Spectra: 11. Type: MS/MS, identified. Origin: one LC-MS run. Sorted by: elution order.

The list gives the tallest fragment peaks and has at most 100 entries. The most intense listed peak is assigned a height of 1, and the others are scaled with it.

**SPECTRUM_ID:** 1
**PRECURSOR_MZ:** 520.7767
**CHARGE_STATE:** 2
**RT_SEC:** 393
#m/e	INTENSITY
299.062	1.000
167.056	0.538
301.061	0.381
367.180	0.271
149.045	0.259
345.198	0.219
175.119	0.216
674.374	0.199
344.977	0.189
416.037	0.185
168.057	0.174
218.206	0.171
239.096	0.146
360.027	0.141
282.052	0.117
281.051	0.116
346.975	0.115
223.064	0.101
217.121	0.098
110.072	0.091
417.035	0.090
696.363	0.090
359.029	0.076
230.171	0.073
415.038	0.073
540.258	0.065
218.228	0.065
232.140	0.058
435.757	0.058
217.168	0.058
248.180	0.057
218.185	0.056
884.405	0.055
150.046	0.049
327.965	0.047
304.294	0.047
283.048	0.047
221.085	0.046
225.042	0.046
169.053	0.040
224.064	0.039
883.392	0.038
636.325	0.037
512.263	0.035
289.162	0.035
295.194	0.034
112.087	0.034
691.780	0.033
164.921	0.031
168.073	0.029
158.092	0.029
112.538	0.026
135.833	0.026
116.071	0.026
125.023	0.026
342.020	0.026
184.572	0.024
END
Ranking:
* [TMT6plex]-DFLM[Oxidation]GGR (90%)
Calculated monoisotopic mass: 1039.5324 Da
Bonds covered: 4 of 6
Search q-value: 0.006
Species: Rattus norvegicus
Peak labels:
b1	345.198
y1	175.119
whole tag	230.171
y2	232.140
precursor-NH3(2+)	512.263
y3	289.162
immonium R-NH3	112.087
y1-NH3	158.092

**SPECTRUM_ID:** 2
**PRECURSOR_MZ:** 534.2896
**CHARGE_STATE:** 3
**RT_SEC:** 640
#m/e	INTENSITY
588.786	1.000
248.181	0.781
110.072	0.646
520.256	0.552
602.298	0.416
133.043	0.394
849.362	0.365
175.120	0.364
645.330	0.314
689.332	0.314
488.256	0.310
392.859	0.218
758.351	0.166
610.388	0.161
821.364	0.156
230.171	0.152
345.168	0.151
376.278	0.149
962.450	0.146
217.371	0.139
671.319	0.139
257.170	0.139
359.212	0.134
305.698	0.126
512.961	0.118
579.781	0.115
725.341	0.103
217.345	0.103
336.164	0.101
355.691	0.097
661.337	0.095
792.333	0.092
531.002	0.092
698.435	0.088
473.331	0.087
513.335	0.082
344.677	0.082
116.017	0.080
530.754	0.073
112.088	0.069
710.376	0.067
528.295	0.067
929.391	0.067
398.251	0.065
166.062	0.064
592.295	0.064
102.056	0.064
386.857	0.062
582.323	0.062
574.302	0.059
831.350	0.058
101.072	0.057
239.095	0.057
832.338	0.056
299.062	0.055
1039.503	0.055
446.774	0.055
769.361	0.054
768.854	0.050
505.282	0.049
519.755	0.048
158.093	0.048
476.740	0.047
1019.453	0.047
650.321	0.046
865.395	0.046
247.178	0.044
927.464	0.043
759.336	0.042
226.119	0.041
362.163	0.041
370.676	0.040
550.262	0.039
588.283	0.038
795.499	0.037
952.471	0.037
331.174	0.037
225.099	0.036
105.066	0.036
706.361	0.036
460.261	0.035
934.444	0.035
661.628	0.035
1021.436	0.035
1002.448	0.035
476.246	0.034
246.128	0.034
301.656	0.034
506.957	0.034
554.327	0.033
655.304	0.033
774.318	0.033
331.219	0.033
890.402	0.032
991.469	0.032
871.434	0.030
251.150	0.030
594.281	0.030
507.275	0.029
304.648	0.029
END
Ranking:
* [TMT6plex]-M[Oxidation]NTPSQSPHK[TMT6plex] (90%)
Calculated monoisotopic mass: 1599.8445 Da
Bonds covered: 4 of 9
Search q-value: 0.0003
Species: Rattus norvegicus
Peak labels:
immonium H	110.072
y3	610.388
whole tag	230.171
y1	376.278
y2(2+)	257.170
y3(2+)	305.698
y2	513.335
b3-CH4SO	528.295
b3	592.295
immonium Q	101.072
y7(2+)	505.282
b7	991.469

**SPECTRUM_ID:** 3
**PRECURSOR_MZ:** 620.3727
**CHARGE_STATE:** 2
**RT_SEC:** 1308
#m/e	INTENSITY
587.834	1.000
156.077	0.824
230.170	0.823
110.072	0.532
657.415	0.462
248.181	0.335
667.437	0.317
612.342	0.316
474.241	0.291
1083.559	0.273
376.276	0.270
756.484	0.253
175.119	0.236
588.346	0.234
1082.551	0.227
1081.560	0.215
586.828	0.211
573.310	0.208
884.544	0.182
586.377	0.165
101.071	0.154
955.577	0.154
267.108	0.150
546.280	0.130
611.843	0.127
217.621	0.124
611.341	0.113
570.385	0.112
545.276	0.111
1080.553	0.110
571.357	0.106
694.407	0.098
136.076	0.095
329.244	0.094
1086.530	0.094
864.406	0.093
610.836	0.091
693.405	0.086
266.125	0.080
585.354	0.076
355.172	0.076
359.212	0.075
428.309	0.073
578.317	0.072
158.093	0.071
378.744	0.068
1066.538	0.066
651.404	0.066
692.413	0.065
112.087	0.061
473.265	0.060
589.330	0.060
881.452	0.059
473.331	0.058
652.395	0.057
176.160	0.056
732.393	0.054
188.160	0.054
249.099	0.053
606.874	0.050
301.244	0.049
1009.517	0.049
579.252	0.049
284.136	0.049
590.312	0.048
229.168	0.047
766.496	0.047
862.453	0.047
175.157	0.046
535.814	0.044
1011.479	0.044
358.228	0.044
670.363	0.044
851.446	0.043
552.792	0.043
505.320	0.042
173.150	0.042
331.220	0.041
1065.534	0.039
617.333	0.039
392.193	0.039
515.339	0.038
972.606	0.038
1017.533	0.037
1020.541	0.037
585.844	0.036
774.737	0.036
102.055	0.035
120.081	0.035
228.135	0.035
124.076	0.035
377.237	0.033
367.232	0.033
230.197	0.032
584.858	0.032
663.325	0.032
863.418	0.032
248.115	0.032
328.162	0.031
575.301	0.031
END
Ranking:
* [TMT6plex]-EDVPPPK[TMT6plex] (90%)
Calculated monoisotopic mass: 1238.7276 Da
Bonds covered: 6 of 6
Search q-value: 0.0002
Species: Rattus norvegicus
Peak labels:
whole tag	230.170
y4	667.437
b2	474.241
y1	376.276
b3	573.310
y3	570.385
b1	359.212
y2	473.331
b4	670.363
a1	331.220
immonium E	102.055

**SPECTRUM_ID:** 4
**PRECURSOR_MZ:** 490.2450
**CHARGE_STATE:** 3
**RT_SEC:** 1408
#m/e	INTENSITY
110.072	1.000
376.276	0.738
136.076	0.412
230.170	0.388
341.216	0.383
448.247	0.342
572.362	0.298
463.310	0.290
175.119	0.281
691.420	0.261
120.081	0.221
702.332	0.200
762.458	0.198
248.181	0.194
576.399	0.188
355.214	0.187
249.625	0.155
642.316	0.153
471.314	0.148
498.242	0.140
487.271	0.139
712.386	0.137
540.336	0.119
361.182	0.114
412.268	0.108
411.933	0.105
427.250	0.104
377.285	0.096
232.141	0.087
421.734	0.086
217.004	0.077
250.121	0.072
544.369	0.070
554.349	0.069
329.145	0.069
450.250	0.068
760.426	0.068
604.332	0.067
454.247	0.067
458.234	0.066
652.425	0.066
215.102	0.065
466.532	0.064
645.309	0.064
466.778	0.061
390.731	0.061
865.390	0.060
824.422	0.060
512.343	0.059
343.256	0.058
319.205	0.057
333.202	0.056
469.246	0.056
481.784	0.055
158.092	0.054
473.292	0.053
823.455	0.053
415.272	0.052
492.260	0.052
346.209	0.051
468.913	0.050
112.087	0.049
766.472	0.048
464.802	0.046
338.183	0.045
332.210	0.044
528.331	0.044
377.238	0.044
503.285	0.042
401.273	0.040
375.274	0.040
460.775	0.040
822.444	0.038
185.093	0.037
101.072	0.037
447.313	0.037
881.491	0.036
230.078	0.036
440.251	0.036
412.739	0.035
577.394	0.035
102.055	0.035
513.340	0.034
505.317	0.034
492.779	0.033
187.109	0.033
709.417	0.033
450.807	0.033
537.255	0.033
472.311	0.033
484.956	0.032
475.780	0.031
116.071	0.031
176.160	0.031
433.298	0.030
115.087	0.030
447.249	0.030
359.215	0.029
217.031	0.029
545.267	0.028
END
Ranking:
* [TMT6plex]-M[Oxidation]NLYGFHEGR (99%)
Calculated monoisotopic mass: 1467.7132 Da
Bonds covered: 7 of 9
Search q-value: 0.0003
Peak labels:
immonium H	110.072
immonium Y	136.076
whole tag	230.170
y1	175.119
immonium F	120.081
y6	702.332
y4(2+)	249.625
y4	498.242
b3-CH4SO	540.336
y3	361.182
b2-CH4SO	427.250
y2	232.141
b3	604.332
y5	645.309
y7	865.390
b5	824.422
precursor-CH4SO(3+)+i	469.246
y1-NH3	158.092
precursor-CH4SO(3+)	468.913
immonium R-NH3	112.087
immonium E	102.055
Further peaks fit a co-eluting peptide: [TMT6plex]-LQTHADLSK[TMT6plex], charge 3, m/z 490.96; its peaks: y1 376.276, y2 463.310, b2 471.314, b3 572.362, y4 691.420, b4 709.417, y5 762.458

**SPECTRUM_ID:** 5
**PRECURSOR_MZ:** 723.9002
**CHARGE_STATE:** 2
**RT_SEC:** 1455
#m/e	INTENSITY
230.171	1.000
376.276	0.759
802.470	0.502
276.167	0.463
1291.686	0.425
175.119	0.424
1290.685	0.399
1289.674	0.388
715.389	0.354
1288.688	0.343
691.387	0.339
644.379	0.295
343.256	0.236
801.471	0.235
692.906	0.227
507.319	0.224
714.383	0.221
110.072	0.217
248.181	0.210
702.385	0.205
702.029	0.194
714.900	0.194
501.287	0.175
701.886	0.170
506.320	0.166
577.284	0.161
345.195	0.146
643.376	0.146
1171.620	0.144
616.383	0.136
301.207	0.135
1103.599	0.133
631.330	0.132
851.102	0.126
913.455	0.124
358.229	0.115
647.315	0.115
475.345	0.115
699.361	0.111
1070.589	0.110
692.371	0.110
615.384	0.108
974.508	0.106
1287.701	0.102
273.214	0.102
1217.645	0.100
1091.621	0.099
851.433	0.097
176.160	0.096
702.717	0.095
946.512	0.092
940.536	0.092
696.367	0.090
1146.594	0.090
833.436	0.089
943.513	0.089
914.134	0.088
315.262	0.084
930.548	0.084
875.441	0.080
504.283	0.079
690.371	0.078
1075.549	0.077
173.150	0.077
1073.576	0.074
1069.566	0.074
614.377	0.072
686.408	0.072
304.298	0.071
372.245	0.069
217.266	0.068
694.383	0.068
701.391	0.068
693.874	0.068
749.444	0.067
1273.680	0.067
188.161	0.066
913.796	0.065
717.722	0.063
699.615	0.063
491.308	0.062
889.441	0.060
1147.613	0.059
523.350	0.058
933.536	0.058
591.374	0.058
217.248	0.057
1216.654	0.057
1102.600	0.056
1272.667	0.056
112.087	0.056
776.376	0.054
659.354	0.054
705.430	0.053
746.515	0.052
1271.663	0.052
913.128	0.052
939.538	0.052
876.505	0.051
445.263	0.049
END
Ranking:
* [TMT6plex]-AAEIYGVTHTR (99%)
Calculated monoisotopic mass: 1445.7830 Da
Bonds covered: 7 of 10
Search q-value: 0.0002
Species: Rattus norvegicus
Peak labels:
whole tag	230.171
y2	276.167
y1	175.119
precursor-NH3(2+)	715.389
immonium H	110.072
precursor-H2O(2+)	714.900
b3	501.287
b9	1171.620
b1	301.207
a1	273.214
y8	946.512
y10	1146.594
y7	833.436
y9	1075.549
b4	614.377
b2	372.245
b10+i	1273.680
b7	933.536
b10	1272.667
immonium R-NH3	112.087

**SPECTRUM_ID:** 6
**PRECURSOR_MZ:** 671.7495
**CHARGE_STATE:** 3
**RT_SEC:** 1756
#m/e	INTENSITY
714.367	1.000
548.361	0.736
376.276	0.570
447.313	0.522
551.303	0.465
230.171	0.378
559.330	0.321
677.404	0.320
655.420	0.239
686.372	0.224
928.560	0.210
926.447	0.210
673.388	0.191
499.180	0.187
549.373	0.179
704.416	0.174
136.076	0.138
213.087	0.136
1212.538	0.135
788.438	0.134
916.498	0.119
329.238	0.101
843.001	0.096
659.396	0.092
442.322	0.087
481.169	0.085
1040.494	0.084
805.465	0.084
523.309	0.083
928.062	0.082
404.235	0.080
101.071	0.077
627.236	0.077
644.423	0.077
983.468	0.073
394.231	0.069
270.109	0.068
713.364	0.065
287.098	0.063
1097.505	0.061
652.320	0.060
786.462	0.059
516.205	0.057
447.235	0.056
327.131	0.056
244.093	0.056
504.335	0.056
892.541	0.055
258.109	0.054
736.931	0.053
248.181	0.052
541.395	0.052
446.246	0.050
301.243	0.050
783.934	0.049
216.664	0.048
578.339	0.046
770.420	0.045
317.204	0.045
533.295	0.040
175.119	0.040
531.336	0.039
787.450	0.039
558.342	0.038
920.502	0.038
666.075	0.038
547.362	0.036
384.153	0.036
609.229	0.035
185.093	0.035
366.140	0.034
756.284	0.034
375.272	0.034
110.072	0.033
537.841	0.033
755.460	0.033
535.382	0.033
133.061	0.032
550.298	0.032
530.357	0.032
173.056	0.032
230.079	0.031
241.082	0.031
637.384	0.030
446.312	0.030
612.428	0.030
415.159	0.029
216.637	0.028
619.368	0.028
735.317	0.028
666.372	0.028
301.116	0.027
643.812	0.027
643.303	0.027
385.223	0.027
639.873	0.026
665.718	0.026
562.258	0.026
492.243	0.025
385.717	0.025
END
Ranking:
* [TMT6plex]-VIVAQK[TMT6plex]PDAEQK[TMT6plex] (99%)
Calculated monoisotopic mass: 2012.2239 Da
Bonds covered: 9 of 11
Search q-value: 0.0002
Peak labels:
y1	376.276
whole tag	230.171
b8(2+)	655.420
b6(2+)	549.373
y4	704.416
y6	916.498
b1	329.238
y11(2+)	843.001
b2	442.322
immonium Q	101.071
y10(2+)	786.462
y2	504.335
y9(2+)	736.931
b3	541.395
a1	301.243
precursor-NH3(3+)	666.075
b10(2+)	755.460
y7(2+)	637.384
b4	612.428

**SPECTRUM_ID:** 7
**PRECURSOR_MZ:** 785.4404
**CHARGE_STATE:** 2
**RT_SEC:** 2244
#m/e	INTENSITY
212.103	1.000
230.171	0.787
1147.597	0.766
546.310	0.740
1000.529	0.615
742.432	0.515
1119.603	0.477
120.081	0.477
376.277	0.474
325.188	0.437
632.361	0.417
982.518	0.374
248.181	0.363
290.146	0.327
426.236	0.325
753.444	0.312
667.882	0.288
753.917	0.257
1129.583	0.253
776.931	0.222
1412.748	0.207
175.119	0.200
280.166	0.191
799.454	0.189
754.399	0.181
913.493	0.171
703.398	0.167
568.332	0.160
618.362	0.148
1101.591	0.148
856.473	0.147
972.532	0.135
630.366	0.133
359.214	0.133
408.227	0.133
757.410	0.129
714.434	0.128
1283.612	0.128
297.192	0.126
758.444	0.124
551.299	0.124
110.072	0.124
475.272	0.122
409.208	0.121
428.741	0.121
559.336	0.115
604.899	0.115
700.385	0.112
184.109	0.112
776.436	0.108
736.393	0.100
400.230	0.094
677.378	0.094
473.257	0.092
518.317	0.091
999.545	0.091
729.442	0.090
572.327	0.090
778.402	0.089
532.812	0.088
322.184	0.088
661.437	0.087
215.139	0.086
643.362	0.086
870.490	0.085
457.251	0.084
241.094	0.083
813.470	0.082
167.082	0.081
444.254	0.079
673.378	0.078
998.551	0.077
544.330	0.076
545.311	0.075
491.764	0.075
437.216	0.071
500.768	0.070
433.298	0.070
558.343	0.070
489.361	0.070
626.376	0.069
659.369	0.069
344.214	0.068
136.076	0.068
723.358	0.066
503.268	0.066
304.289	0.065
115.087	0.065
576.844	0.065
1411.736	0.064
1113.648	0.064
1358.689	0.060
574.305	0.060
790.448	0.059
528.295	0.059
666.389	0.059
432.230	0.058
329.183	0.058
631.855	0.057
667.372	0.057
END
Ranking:
* [TMT6plex]-ENVQLMSYK[TMT6plex] (90%)
Calculated monoisotopic mass: 1568.8638 Da
Bonds covered: 7 of 8
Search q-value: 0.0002
Peak labels:
whole tag	230.171
y1	376.277
precursor-NH3(2+)	776.931
b1	359.214
y4	757.410
b4	700.385
precursor-H2O(2+)	776.436
b2	473.257
y6+i	999.545
b3	572.327
y5	870.490
b5	813.470
y6	998.551
a3	544.330
y3	626.376
immonium Y	136.076

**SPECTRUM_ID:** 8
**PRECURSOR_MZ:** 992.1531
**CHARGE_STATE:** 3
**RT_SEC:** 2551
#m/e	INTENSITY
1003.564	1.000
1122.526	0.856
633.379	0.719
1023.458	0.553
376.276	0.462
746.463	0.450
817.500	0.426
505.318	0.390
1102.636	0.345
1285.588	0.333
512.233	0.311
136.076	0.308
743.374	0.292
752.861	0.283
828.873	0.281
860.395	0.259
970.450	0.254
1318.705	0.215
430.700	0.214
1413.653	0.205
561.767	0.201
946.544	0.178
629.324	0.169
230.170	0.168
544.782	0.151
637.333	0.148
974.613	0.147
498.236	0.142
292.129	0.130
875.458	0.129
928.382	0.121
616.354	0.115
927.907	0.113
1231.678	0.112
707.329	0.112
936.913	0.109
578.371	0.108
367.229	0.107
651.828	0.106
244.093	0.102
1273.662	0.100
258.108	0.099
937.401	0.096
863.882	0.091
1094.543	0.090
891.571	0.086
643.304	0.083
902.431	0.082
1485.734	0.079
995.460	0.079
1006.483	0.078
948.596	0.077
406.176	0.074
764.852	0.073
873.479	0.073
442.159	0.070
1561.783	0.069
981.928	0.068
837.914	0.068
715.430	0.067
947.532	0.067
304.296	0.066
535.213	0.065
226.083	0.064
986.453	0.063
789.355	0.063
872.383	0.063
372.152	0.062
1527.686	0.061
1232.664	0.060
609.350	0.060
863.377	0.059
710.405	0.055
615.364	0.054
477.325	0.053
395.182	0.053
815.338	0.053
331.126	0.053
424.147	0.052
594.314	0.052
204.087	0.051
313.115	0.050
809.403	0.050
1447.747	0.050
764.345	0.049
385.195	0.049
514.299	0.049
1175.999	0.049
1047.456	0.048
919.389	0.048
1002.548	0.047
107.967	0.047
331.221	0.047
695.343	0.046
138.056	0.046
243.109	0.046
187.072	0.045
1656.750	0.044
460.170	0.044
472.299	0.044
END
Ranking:
* [TMT6plex]-HFDC[Carbamidomethyl]AYVYQNESEVGEAIQEK[TMT6plex] (99%)
Calculated monoisotopic mass: 2973.4220 Da
Bonds covered: 20 of 20
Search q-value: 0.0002
Peak labels:
y7	1003.564
b7	1122.526
y3	633.379
b6	1023.458
y1	376.276
y4	746.463
y5	817.500
y2	505.318
y8	1102.636
b8	1285.588
b6(2+)	512.233
immonium Y	136.076
b11(2+)	828.873
b5	860.395
y10	1318.705
b5(2+)	430.700
b9	1413.653
b7(2+)	561.767
y6	946.544
b3	629.324
whole tag	230.170
int(YQ)	292.129
y3-NH3	616.354
b13-H2O(2+)	927.907
y9	1231.678
b9(2+)	707.329
b13(2+)	936.913
b1	367.229
int(NE)	244.093
int(QE)	258.108
b12-NH3(2+)	863.882
b8(2+)	643.304
a6	995.460
int(YQN)	406.176
b10(2+)+i	764.852
y12	1561.783
int(YQNE)	535.213
int(NE-H2O)	226.083
b14(2+)	986.453
b4	789.355
b12(2+)	872.383
int(QNE)	372.152
b10	1527.686
b12-H2O(2+)	863.377
y3-H2O	615.364
b4(2+)	395.182
int(NES)	331.126
int(NES-H2O)	313.115
y11	1447.747
b10(2+)	764.345
b2	514.299
int(QN)	243.109
int(GE)	187.072
b11	1656.750
int(NESE)	460.170

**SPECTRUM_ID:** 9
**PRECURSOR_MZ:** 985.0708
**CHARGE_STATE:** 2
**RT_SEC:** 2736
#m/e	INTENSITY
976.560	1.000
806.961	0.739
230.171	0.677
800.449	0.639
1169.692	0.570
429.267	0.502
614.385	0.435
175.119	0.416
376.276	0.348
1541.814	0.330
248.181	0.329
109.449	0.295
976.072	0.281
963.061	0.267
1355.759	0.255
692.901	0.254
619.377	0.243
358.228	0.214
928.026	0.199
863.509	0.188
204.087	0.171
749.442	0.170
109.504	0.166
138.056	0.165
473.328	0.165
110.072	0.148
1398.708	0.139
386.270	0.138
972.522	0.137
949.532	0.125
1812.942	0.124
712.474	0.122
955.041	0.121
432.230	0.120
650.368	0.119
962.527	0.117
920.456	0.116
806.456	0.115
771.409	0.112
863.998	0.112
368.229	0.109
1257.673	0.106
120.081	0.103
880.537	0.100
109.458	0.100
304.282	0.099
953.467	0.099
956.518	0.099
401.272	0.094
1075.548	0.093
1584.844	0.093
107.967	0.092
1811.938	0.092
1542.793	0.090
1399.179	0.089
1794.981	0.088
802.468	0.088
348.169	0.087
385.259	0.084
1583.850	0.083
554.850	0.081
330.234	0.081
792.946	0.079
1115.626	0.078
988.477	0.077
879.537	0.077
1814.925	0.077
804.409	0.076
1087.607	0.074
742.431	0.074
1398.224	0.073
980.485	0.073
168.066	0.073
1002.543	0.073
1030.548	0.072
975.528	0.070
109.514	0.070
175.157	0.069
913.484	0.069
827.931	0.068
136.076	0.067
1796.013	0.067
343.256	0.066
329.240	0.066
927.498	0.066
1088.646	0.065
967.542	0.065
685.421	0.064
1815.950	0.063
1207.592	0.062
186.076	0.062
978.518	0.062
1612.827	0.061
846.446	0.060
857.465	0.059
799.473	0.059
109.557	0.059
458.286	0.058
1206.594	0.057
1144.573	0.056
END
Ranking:
* [TMT6plex]-RLDADLGGTEILTPLR (99%)
Calculated monoisotopic mass: 1968.1207 Da
Bonds covered: 8 of 15
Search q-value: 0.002
Species: Rattus norvegicus
Peak labels:
precursor-NH3(2+)	976.560
whole tag	230.171
b5	800.449
y11	1169.692
b3	614.385
y1	175.119
precursor-H2O(2+)	976.072
y13	1355.759
b1	386.270
y6	712.474
y3-NH3	368.229
b10	1257.673
y15+i	1584.844
y3	385.259
y15	1583.850
b13(2+)	792.946
b12(2+)	742.431
b4	685.421

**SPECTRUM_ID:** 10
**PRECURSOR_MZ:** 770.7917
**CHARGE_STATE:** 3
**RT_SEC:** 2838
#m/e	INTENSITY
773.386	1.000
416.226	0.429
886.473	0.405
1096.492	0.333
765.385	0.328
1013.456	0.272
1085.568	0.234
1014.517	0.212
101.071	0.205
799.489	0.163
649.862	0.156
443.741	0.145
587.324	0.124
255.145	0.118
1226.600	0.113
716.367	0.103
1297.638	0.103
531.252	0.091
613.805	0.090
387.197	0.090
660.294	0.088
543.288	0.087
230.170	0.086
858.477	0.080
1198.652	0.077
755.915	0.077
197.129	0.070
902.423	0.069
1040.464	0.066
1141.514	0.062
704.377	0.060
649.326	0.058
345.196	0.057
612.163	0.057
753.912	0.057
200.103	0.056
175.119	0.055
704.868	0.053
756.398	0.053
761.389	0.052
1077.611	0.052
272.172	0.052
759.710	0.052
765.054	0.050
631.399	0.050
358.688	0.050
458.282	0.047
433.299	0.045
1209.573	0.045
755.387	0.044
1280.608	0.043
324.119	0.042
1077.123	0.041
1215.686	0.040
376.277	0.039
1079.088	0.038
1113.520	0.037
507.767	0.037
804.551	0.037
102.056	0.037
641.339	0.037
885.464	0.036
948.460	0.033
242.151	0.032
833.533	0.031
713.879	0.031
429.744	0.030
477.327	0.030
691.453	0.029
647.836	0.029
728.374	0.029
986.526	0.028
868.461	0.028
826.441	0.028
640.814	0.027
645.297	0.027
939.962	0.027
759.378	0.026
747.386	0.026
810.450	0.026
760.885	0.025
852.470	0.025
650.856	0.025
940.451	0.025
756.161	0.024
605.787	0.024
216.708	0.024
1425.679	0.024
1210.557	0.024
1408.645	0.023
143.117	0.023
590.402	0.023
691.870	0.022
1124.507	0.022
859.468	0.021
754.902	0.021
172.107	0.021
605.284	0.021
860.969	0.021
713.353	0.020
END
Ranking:
* [TMT6plex]-ADNDK[TMT6plex]EYLVLTLTK[TMT6plex] (90%)
Calculated monoisotopic mass: 2309.3451 Da
Bonds covered: 9 of 13
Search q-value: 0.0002
Species: Rattus norvegicus
Peak labels:
b2	416.226
whole tag	230.170
b8(2+)	704.377
b9(2+)	753.912
y1	376.277
y5	804.551
immonium E	102.056
y10(2+)	833.533
y2	477.327
y4	691.453
b7(2+)	647.836
b4	645.297
b10(2+)	810.450
b11-NH3(2+)	852.470
y3	590.402
b11(2+)	860.969

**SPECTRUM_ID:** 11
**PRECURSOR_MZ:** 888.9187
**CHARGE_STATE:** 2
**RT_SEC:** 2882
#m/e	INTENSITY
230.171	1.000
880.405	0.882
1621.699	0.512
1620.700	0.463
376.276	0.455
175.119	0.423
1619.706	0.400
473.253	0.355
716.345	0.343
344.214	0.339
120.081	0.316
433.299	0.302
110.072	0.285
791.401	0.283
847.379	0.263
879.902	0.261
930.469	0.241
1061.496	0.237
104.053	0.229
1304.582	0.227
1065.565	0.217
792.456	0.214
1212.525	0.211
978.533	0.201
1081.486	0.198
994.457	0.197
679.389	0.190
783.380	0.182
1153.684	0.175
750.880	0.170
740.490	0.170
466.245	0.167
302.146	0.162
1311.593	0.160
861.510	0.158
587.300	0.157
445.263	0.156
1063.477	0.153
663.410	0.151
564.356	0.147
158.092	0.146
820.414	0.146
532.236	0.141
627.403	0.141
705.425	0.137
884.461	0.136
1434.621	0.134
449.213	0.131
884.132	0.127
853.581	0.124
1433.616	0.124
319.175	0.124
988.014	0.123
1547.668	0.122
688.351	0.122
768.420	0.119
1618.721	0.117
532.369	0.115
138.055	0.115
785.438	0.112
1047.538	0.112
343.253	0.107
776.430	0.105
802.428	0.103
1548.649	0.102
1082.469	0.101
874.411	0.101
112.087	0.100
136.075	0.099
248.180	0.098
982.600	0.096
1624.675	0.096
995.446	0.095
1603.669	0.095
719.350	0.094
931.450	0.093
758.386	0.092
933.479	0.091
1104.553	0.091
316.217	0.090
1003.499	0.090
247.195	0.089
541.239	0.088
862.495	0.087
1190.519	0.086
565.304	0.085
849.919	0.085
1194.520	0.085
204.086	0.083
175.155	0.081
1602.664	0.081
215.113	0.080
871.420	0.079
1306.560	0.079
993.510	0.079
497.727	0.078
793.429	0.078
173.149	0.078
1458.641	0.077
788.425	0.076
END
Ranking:
* [TMT6plex]-NENEMFSMVFSGR (99%)
Calculated monoisotopic mass: 1775.8174 Da
Bonds covered: 11 of 12
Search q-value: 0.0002
Species: Rattus norvegicus
Peak labels:
whole tag	230.171
precursor-NH3(2+)	880.405
y1	175.119
b2	473.253
b4	716.345
b1	344.214
immonium F	120.081
b5	847.379
precursor-H2O(2+)	879.902
y9	1061.496
immonium M	104.053
y11	1304.582
b8	1212.525
b7	1081.486
b6	994.457
y7	783.380
y4	466.245
y3-NH3	302.146
b9	1311.593
b3	587.300
a2	445.263
b7-H2O	1063.477
y1-NH3	158.092
y12+i	1434.621
y4-NH3	449.213
y12	1433.616
y3	319.175
a4	688.351
immonium R-NH3	112.087
a1	316.217
y10	1190.519
y5	565.304
b8-H2O	1194.520
y2-NH3	215.113
b10	1458.641

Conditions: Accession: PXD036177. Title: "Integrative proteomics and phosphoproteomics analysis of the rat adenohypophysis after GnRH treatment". The sample originates from Rattus norvegicus. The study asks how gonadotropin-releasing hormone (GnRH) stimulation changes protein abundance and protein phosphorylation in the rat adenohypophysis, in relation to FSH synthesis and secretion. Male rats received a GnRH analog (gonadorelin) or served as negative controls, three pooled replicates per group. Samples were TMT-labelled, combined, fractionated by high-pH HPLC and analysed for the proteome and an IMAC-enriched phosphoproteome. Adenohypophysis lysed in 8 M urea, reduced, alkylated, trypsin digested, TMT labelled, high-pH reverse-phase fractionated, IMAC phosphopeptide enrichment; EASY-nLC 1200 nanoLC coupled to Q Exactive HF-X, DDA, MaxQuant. Conditions of this sample: material: adenohypophysis; multiplexed conditions: negative control and GnRH (gonadorelin) treated. For digestion, trypsin was used. Peptides were fragmented with HCD.